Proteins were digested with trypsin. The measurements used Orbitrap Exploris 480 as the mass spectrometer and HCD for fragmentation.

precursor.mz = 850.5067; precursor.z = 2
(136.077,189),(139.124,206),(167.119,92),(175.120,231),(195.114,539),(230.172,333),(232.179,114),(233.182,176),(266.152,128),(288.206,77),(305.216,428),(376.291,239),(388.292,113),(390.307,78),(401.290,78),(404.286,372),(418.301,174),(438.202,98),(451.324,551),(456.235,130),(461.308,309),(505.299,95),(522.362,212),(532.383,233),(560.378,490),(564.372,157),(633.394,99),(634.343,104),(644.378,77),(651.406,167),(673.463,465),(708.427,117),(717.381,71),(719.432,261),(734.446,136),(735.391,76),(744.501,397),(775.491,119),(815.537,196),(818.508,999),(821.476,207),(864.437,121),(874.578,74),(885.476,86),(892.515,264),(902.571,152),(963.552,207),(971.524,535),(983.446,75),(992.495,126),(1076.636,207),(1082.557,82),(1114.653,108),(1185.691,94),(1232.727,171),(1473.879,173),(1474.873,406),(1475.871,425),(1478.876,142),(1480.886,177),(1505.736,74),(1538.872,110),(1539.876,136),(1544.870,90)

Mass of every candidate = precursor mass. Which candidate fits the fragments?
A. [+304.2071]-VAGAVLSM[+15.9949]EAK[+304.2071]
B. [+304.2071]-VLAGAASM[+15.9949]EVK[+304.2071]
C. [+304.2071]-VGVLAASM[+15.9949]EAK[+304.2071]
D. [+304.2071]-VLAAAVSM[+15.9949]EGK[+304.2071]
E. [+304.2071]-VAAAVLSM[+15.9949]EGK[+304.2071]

The peptide is [+304.2071]-VGVLAASM[+15.9949]EAK[+304.2071] (C). In terms of matched b and y ions, the counts are 7 for A, 2 for B, 11 for C, 2 for D and 2 for E.

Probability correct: 0.99
Assignments:
818.508  precursor-CH4SO++
451.324  y1
560.378  b3
673.463  b4
305.216  whole tag
744.501  b5
404.286  b1
461.308  b2
892.515  y6-CH4SO
376.291  a1
532.383  a3
522.362  y2
821.476  y5-CH4SO
1076.636  y8-CH4SO
963.552  y7-CH4SO
815.537  b6
1232.727  y10-CH4SO
651.406  y3
902.571  b7
734.446  y4-CH4SO
1114.653  b9-CH4SO
633.394  y3-H2O
1185.691  b10-CH4SO
885.476  y5
874.578  a7